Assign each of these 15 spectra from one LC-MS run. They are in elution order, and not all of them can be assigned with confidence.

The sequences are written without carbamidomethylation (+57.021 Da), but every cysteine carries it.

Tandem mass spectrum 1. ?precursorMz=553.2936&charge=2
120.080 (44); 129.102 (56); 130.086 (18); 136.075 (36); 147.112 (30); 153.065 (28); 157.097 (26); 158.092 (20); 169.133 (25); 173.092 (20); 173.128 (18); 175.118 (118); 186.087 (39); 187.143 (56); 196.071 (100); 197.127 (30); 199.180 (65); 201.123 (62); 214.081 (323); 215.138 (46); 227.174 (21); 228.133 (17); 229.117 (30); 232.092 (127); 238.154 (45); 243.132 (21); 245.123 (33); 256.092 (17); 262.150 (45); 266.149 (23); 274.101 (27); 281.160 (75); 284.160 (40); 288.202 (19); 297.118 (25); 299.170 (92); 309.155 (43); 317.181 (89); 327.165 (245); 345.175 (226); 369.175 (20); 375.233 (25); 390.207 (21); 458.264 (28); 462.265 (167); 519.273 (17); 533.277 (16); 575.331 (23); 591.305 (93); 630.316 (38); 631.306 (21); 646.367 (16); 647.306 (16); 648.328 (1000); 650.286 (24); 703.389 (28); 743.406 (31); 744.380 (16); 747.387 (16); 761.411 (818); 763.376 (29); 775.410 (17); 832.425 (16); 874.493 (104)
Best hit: [+43.0058]-STIIGESISR
Confidence in the match: 0.99
Explained peaks: y6 at 648.328, y7 at 761.411, b2-18 at 214.081, b3-18 at 327.165, b3 at 345.175, y4 at 462.265, b2 at 232.092, y1 at 175.118, y8 at 874.493, y5 at 591.305, a3 at 317.181, int(II-28) at 199.180, int(SI) at 201.123, int(TI-28) at 187.143, int(TI) at 215.138, y2 at 262.150, y6-18 at 630.316, y2-17 at 245.123, y7-18 at 743.406, int(TI-18) at 197.127, b4 at 458.264, int(GES) at 274.101, y3 at 375.233, y6-17 at 631.306, int(II) at 227.174, y1-17 at 158.092, int(SI-28) at 173.128, int(GES-18) at 256.092, y7-17 at 744.380

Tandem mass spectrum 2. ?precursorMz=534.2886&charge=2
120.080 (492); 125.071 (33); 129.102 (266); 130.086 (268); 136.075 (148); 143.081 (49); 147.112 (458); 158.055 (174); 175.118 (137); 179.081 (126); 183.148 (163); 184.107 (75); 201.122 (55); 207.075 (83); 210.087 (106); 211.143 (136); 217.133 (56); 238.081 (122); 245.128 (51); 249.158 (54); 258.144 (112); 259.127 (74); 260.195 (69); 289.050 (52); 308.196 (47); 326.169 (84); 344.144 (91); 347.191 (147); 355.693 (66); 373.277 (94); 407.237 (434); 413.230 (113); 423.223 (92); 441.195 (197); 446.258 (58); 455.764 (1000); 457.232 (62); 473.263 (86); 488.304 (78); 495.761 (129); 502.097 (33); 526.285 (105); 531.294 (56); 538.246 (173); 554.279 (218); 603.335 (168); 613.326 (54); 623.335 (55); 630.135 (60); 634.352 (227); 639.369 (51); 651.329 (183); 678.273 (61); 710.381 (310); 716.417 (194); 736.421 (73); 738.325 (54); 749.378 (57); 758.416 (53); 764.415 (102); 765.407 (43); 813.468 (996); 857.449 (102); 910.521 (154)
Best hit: [+43.0058]-NPPIDDLIK
Confidence in the match: 0.99
Explained peaks: y8(2+) at 455.764, y7 at 813.468, y1 at 147.112, y7(2+) at 407.237, y1-17 at 130.086, y1-18 at 129.102, int(PIDDL) at 554.279, int(PIDD) at 441.195, y6 at 716.417, int(PPIDDL) at 651.329, b1 at 158.055, int(PPIDD) at 538.246, y5 at 603.335, int(PI-28) at 183.148, y8 at 910.521, int(PI) at 211.143, b2-17 at 238.081, y3 at 373.277, int(PPID) at 423.223, int(IDD) at 344.144, int(PID) at 326.169, y4 at 488.304, y2 at 260.195, b6-17 at 678.273, int(PPI) at 308.196

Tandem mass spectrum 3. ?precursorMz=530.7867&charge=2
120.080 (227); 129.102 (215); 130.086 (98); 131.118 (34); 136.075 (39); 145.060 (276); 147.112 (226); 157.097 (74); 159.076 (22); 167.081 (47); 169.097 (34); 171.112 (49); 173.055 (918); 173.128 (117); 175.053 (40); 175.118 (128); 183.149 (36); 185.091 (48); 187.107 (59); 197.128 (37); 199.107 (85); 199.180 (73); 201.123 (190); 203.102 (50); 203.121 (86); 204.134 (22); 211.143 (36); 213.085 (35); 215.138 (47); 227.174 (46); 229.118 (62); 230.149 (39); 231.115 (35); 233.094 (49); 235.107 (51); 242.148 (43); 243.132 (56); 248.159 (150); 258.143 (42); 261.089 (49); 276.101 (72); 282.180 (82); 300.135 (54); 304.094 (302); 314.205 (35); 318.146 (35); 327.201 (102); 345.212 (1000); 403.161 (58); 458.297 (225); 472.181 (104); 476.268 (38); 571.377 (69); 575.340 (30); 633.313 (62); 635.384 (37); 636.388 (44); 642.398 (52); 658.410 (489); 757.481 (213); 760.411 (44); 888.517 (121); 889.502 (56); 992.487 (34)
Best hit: [+43.0058]-EMVSLLPTK
Confidence in the match: 0.99
Explained peaks: y3 at 345.212, b1 at 173.055, y6 at 658.410, b2 at 304.094, a1 at 145.060, y1 at 147.112, y4 at 458.297, y1-18 at 129.102, y7 at 757.481, int(SL) at 201.123, y2 at 248.159, y8 at 888.517, int(SL-28) at 173.128, b4-18 at 472.181, y3-18 at 327.201, y1-17 at 130.086, int(MV-28) at 203.121, int(PT) at 199.107, int(LL-28) at 199.180, a2 at 276.101, y5 at 571.377, int(VS) at 187.107, b3 at 403.161, int(MVS-18) at 300.135, int(PT-28) at 171.112, int(LL) at 227.174, y2-18 at 230.149, int(LP-28) at 183.149, int(LP) at 211.143, int(MV) at 231.115, int(MVS) at 318.146, int(SLL) at 314.205, int(VS-18) at 169.097

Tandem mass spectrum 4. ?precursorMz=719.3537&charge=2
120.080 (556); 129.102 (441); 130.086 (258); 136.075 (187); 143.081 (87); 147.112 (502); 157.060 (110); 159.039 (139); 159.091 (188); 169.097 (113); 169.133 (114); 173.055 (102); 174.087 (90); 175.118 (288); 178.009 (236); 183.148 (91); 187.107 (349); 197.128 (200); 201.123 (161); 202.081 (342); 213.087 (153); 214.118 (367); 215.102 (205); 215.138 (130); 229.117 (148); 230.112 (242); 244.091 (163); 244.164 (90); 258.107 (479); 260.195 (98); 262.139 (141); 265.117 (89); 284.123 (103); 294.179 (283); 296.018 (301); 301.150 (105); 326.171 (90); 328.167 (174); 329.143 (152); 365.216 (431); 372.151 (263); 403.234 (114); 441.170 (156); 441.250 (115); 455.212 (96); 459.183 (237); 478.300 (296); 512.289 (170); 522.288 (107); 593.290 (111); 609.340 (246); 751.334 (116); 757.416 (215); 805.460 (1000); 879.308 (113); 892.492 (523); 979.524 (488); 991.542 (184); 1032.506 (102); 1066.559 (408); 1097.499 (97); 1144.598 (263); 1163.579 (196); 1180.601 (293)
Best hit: [+43.0058]-DVNSSSPVMLAFK
Confidence in the match: 0.99
Explained peaks: y7 at 805.460, immonium F at 120.080, y8 at 892.492, y1 at 147.112, y9 at 979.524, b2 at 258.107, y1-18 at 129.102, y3 at 365.216, y10 at 1066.559, int(VN) at 214.118, int(NS) at 202.081, y4 at 478.300, y11 at 1180.601, y2 at 294.179, b3 at 372.151, y1-17 at 130.086, y5 at 609.340, a2 at 230.112, b4 at 459.183, int(PV) at 197.128, y11-17 at 1163.579, int(PVM) at 328.167, int(PVMLA) at 512.289, b4-18 at 441.170, b1 at 159.039, int(PVML) at 441.250, y7(2+) at 403.234, int(PV-28) at 169.133, int(VNS) at 301.150, int(NS-28) at 174.087

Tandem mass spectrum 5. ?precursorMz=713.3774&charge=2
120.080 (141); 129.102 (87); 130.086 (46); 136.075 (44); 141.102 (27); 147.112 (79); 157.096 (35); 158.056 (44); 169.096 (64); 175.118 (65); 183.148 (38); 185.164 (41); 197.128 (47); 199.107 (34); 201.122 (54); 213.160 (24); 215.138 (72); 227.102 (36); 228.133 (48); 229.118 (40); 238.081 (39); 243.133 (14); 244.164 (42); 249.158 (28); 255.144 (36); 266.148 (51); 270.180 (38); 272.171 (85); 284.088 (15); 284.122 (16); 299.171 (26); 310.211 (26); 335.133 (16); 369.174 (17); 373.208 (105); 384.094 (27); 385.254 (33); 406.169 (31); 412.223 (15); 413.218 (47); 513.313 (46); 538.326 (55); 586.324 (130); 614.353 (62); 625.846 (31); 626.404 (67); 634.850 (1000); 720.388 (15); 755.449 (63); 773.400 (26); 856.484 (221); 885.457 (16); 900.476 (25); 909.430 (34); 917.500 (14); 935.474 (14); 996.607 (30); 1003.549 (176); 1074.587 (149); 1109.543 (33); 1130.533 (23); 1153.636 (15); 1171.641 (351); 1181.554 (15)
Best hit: [+43.0058]-NPPAFTELQLPR
Confidence in the match: 0.99
Explained peaks: y11(2+) at 634.850, y10 at 1171.641, y7 at 856.484, y8 at 1003.549, y9 at 1074.587, immonium F at 120.080, y10(2+) at 586.324, y2 at 272.171, int(EL-28) at 215.138, y1 at 175.118, int(PA) at 169.096, int(PPA) at 266.148, int(PPAF) at 413.218, y4 at 513.313, b1 at 158.056, b2-17 at 238.081, y2-17 at 255.144, y3 at 385.254, b4-17 at 406.169, y11-18(2+) at 625.846, int(PA-28) at 141.102, b3-17 at 335.133, y10-18 at 1153.636, int(EL) at 243.133

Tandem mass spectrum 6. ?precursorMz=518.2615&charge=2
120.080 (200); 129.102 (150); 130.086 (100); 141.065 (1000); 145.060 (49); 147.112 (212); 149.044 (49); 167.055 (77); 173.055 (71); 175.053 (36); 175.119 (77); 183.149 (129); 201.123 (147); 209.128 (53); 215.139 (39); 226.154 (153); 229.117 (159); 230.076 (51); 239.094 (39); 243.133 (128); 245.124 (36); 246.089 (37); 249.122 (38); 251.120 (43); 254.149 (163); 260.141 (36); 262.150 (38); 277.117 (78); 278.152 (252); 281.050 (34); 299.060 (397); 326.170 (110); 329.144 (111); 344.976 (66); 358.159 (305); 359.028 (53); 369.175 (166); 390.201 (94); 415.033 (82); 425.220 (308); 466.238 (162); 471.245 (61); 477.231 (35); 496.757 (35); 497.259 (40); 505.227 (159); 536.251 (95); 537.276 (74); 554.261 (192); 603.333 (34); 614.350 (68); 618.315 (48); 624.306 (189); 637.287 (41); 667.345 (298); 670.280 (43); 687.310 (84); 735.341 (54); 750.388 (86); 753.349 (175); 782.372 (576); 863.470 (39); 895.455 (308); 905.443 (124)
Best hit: [+43.0058]-PLDIEFMK
Confidence in the match: 0.80
Alternatives: [+43.0058]-PLDLEFMK 0.15
Mass alone cannot separate the I and L versions.
Explained peaks under the best match: b1 at 141.065, y6 at 782.372, y3 at 425.220, y7 at 895.455, int(DIE) at 358.159, y5 at 667.345, y2 at 278.152, y1 at 147.112, immonium F at 120.080, y4 at 554.261, b3 at 369.175, b2 at 254.149, int(LD) at 229.117, int(DIEF) at 505.227, a2 at 226.154, y1-18 at 129.102, int(LD-28) at 201.123, int(IE) at 243.133, y1-17 at 130.086, y4-18 at 536.251, int(IEF) at 390.201, int(EF) at 277.117, int(LDIE) at 471.245, int(IE-28) at 215.139, int(EF-28) at 249.122, y2-18 at 260.141

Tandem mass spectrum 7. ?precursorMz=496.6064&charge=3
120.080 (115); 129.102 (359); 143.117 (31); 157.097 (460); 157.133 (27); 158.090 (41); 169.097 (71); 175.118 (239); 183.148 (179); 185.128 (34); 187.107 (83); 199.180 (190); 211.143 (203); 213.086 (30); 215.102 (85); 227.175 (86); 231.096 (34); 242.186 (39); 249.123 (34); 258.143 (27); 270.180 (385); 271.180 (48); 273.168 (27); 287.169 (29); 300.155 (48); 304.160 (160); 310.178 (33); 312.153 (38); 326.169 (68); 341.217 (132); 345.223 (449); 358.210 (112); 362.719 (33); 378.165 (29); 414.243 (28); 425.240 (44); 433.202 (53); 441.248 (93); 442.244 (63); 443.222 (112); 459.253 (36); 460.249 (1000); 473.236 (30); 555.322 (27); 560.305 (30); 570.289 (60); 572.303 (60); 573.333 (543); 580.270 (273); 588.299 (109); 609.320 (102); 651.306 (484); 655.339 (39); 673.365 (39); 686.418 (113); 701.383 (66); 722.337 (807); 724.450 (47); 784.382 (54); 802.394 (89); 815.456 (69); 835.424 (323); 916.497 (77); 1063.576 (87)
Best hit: VDPLFTELLN[+0.9840]GIR
Confidence in the match: 0.99
Explained peaks: y4 at 460.249, y5 at 573.333, y3 at 345.223, y1 at 175.118, immonium F at 120.080, y6 at 686.418, int(PLF) at 358.210, y4-17 at 443.222, int(PLFTE) at 588.299, b7 at 802.394, y9 at 1063.576, b2 at 215.102, a2 at 187.107, y8 at 916.497, y7 at 815.456, int(DPL) at 326.169, int(PLFTEL) at 701.383, b5 at 572.303, b7-18 at 784.382, y2-17 at 271.180, b4 at 425.240, y1-17 at 158.090, b6-18 at 655.339, b3 at 312.153, int(DPLF) at 473.236, y5(2+) at 287.169, int(FTE) at 378.165

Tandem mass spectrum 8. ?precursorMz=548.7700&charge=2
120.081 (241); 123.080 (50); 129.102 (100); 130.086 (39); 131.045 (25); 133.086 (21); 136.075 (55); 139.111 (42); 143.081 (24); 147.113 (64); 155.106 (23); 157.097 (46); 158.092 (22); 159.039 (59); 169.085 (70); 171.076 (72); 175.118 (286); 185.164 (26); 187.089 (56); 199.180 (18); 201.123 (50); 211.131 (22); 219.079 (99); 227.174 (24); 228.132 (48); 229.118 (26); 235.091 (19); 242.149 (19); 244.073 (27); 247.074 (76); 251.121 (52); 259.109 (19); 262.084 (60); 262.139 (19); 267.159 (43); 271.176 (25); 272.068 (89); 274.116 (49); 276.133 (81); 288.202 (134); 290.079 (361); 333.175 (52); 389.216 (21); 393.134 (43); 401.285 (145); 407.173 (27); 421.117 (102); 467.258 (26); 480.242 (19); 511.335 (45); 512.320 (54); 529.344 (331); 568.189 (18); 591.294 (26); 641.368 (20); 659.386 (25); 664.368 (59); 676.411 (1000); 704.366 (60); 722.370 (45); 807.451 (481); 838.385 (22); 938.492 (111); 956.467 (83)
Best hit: [+43.0058]-DMMFQLLR
Confidence in the match: 0.90
Explained peaks: y5 at 676.411, y6 at 807.451, b2 at 290.079, y4 at 529.344, y1 at 175.118, immonium F at 120.081, y3 at 401.285, y2 at 288.202, y7 at 938.492, b3 at 421.117, b2-18 at 272.068, int(FQ) at 276.133, a2 at 262.084, b1 at 159.039, y4-17 at 512.320, y4-18 at 511.335, int(MFQ) at 407.173, y5-17 at 659.386, y2-17 at 271.176, a1 at 131.045, int(LL) at 227.174, y1-17 at 158.092, int(FQL) at 389.216, int(QL) at 242.149, int(LL-28) at 199.180, b4 at 568.189

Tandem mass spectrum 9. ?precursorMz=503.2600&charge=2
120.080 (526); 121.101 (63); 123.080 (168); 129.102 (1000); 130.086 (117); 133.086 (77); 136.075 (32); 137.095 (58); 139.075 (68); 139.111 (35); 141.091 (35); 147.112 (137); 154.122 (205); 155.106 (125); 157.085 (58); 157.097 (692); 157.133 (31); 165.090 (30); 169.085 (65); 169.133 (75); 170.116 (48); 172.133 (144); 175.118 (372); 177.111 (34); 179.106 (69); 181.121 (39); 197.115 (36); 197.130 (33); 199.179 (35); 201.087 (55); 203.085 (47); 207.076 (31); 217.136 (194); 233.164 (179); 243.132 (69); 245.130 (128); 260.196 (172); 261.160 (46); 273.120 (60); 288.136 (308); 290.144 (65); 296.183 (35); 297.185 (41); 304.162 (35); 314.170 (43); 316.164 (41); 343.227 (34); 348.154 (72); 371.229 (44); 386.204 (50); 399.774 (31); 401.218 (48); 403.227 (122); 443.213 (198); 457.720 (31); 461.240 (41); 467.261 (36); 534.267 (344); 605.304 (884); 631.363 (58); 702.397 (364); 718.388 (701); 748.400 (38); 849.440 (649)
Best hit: [+43.0058]-IMIAMLDR
Confidence in the match: 0.99
Explained peaks: a1 at 129.102, y5 at 605.304, y6 at 718.388, b1 at 157.097, y1 at 175.118, y4 at 534.267, b2 at 288.136, int(MI-28) at 217.136, int(MI) at 245.130, y3 at 403.227, y2 at 290.144, y2-17 at 273.120, y3-17 at 386.204, b3 at 401.218, int(AM) at 203.085, int(MIA) at 316.164

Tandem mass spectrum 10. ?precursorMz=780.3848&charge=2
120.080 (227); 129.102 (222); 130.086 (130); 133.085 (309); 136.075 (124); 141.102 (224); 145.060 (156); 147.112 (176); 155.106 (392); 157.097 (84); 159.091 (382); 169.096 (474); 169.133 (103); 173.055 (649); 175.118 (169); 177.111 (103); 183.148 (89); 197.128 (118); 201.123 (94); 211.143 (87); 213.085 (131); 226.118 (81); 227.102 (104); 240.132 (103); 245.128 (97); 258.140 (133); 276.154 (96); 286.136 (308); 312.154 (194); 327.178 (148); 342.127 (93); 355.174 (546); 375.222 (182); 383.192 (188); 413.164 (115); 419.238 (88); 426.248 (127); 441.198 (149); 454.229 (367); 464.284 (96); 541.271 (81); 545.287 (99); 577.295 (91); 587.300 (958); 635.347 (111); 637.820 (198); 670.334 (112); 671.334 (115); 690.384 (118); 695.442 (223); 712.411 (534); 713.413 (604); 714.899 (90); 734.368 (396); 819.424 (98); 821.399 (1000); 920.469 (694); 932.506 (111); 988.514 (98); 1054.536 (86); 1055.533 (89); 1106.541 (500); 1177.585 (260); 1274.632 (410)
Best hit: [+43.0058]-ELPAWVSFPDVEK
Confidence in the match: 0.99
Explained peaks: y7 at 821.399, y5 at 587.300, y8 at 920.469, b1 at 173.055, int(PAW) at 355.174, y9 at 1106.541, int(PA) at 169.096, y11 at 1274.632, y6 at 734.368, immonium W at 159.091, b4 at 454.229, b2 at 286.136, y10 at 1177.585, immonium F at 120.080, int(PA-28) at 141.102, y1-18 at 129.102, y11(2+) at 637.820, int(PDV) at 312.154, b3 at 383.192, y3 at 375.222, y1 at 147.112, a1 at 145.060, int(PDVE) at 441.198, a2 at 258.140, int(PD) at 213.085, y1-17 at 130.086, int(FP) at 245.128, y2 at 276.154, int(LP-28) at 183.148, int(LP) at 211.143, int(PAWVS) at 541.271

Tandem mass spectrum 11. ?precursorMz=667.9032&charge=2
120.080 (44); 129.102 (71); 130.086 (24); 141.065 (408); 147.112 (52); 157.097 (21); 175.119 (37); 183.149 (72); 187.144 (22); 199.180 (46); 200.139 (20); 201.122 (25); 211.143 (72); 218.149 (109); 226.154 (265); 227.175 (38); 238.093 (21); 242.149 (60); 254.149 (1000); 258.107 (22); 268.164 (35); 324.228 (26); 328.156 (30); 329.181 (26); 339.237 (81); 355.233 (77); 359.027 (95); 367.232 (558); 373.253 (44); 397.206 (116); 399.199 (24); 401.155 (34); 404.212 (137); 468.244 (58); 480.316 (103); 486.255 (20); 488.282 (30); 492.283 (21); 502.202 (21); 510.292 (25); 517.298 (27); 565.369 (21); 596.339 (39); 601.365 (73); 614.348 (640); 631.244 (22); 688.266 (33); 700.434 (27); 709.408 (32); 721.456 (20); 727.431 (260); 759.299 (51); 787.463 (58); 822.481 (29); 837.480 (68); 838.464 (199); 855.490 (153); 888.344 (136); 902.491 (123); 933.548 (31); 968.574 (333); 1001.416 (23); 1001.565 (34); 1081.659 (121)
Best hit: [+43.0058]-PLLLQLPIGEAK
Confidence in the match: 0.99
Explained peaks: b2 at 254.149, y6 at 614.348, b3 at 367.232, b1 at 141.065, y9 at 968.574, a2 at 226.154, y7 at 727.431, y8-17 at 838.464, y8 at 855.490, y4 at 404.212, y10 at 1081.659, int(PIGE) at 397.206, y2 at 218.149, b4 at 480.316, a3 at 339.237, int(LLQ) at 355.233, int(LP) at 211.143, int(LP-28) at 183.149, y1-18 at 129.102, y8-18 at 837.480, int(LQ) at 242.149, int(PIGEA) at 468.244, y1 at 147.112, int(LL-28) at 199.180, y6-18 at 596.339, int(LL) at 227.175, int(PIG) at 268.164, y5 at 517.298, int(LPI) at 324.228, y3-18 at 329.181, y2-17 at 201.122, y1-17 at 130.086, int(GEA) at 258.107, y2-18 at 200.139, b6 at 721.456

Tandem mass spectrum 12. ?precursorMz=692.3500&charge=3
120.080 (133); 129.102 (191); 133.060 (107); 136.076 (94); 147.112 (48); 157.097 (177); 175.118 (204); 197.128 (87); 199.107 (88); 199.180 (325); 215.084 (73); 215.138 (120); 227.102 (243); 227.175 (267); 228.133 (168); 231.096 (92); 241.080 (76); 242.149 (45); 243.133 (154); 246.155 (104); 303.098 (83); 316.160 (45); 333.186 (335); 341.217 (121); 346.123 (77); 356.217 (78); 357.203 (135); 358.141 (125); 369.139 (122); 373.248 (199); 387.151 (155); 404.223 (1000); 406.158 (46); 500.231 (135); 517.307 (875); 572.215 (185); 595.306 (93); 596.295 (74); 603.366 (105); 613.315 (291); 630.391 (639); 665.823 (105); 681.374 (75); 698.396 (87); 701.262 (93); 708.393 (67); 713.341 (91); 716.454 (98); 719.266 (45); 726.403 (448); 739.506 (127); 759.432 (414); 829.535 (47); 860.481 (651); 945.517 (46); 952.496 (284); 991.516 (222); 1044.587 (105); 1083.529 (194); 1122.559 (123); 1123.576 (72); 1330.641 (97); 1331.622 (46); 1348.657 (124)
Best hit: LLEEQLPEMMTELLASAR picked at isotope +1
Confidence in the match: 0.90
Explained peaks: y4 at 404.223, y5 at 517.307, y8 at 860.481, y6 at 630.391, b6 at 726.403, y7 at 759.432, y3 at 333.186, a2 at 199.180, b5 at 613.315, b8 at 952.496, b2 at 227.175, int(PE) at 227.102, y9 at 991.516, y1 at 175.118, b9 at 1083.529, int(EEQ) at 387.151, int(LE) at 243.133, int(LEEQ) at 500.231, int(PEM) at 358.141, y12 at 1348.657, y10 at 1122.559, int(EEQ-18) at 369.139, int(LE-28) at 215.138, y12-18(2+) at 665.823, y2 at 246.155, y12-18 at 1330.641, b5-18 at 595.306, int(TE) at 231.096, int(PE-28) at 199.107, b3 at 356.217, b5-17 at 596.295, b6-18 at 708.393, y12-17 at 1331.622, y3-17 at 316.160, int(QL) at 242.149, int(PEMMTE) at 719.266

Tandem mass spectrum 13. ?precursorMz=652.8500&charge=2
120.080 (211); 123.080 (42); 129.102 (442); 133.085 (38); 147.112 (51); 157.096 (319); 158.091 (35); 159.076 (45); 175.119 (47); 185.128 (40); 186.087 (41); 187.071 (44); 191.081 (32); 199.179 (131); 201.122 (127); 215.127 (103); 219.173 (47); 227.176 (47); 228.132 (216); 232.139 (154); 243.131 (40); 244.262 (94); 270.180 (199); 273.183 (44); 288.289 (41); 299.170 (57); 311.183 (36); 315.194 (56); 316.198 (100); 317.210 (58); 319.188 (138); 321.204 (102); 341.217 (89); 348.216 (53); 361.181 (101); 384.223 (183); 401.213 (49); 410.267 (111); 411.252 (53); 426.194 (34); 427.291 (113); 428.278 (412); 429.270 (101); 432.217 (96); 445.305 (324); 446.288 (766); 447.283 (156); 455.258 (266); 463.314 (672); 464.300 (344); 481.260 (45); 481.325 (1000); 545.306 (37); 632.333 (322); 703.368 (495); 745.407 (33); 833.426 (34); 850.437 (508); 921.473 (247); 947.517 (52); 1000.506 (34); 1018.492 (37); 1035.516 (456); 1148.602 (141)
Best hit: [+43.0058]-LINAFASLAEGR
Confidence in the match: 0.99
Explained peaks: y8 at 850.437, y7 at 703.368, y10 at 1035.516, a1 at 129.102, y6 at 632.333, b1 at 157.096, b4 at 455.258, y9 at 921.473, int(IN) at 228.132, immonium F at 120.080, b2 at 270.180, b3 at 384.223, y2 at 232.139, y11 at 1148.602, int(SL) at 201.122, y3 at 361.181, y4 at 432.217, int(INA) at 299.170, y1 at 175.119, int(AS) at 159.076, int(EG) at 187.071, int(NA) at 186.087, int(LA) at 185.128, y5 at 545.306, y10-17 at 1018.492, y1-17 at 158.091

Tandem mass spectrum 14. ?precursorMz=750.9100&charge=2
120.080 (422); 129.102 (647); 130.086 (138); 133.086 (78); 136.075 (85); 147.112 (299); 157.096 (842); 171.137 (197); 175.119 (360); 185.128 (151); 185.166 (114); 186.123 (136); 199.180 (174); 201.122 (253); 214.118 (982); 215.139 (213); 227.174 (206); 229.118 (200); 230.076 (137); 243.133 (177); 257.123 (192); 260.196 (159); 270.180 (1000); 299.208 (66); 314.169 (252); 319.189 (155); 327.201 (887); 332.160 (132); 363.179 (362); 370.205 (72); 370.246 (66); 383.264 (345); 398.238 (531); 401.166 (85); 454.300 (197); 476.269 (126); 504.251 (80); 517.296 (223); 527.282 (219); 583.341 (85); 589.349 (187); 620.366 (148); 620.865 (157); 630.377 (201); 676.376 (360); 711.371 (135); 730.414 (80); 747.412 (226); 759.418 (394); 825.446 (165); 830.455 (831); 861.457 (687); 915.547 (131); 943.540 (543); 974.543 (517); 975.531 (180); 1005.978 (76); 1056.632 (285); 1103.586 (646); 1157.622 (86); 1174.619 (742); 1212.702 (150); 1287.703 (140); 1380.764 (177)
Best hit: [+43.0058]-AVLAELNASLLGMR
Confidence in the match: 0.99
Explained peaks: b2 at 214.118, b3 at 327.201, y11 at 1174.619, y8 at 861.457, y10 at 1103.586, b4 at 398.238, y9 at 974.543, y3 at 363.179, y1 at 175.119, y6 at 676.376, int(SL) at 201.122, int(LAE) at 314.169, y7 at 747.412, b5 at 527.282, int(EL-28) at 215.139, int(LL) at 227.174, y5 at 589.349, int(EL) at 243.133, int(LL-28) at 199.180, b8 at 825.446, int(LA) at 185.128, y12 at 1287.703, a2 at 186.123, y4 at 476.269, a3 at 299.208, a4 at 370.246

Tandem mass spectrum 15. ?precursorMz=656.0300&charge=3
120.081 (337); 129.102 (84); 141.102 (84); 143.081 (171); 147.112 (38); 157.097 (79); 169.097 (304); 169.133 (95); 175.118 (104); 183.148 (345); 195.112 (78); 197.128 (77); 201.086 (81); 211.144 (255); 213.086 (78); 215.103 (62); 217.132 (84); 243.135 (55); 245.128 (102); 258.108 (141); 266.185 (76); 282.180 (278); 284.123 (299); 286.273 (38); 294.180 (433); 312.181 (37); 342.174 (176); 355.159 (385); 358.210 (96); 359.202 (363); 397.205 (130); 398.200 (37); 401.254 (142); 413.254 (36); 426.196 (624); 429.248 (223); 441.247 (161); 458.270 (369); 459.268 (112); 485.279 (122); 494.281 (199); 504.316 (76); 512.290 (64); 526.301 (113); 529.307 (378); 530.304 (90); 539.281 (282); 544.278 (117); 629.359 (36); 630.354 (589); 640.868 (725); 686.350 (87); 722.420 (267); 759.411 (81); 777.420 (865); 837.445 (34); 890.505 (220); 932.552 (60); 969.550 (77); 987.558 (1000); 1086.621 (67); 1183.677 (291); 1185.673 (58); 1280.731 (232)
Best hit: [+43.0058]-VDPALFPPVPLFTAVPSR
Confidence in the match: 0.99
Explained peaks: y9 at 987.558, y7 at 777.420, y12(2+) at 640.868, b4 at 426.196, y6 at 630.354, int(PPV) at 294.180, b3 at 355.159, y5 at 529.307, y4 at 458.270, y3 at 359.202, int(PL-28) at 183.148, immonium F at 120.081, int(PA) at 169.097, int(DPA) at 284.123, y11 at 1183.677, b5 at 539.281, int(PAL) at 282.180, int(PL) at 211.144, y12 at 1280.731, int(PALF) at 429.248, y8 at 890.505, y9(2+) at 494.281, y3-17 at 342.174, b1 at 143.081, y4-17 at 441.247, b2 at 258.108, int(DPAL) at 397.205, y9-18(2+) at 485.279, int(PALFP) at 526.301, y1 at 175.118, int(FP) at 245.128, int(LFP) at 358.210, int(PV-28) at 169.133, b6 at 686.350, int(FP-28) at 217.132, int(PA-28) at 141.102, y7-18 at 759.411, int(PP) at 195.112, int(DP) at 213.086, y9-18 at 969.550, int(PV) at 197.128, int(PPVPL) at 504.316, y10 at 1086.621, a4 at 398.200, int(PLFTAV) at 629.359

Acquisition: Sample species: Homo sapiens. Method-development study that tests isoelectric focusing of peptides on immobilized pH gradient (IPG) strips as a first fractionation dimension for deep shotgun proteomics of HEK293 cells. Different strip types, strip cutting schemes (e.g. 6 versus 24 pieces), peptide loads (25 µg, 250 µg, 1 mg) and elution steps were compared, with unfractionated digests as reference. The sample: run type: fraction series; strain: HEK293; material: cells; dose: 1 mg peptide; fraction: 01. Proteolytic enzyme: trypsin. Fragmentation was carried out by HCD.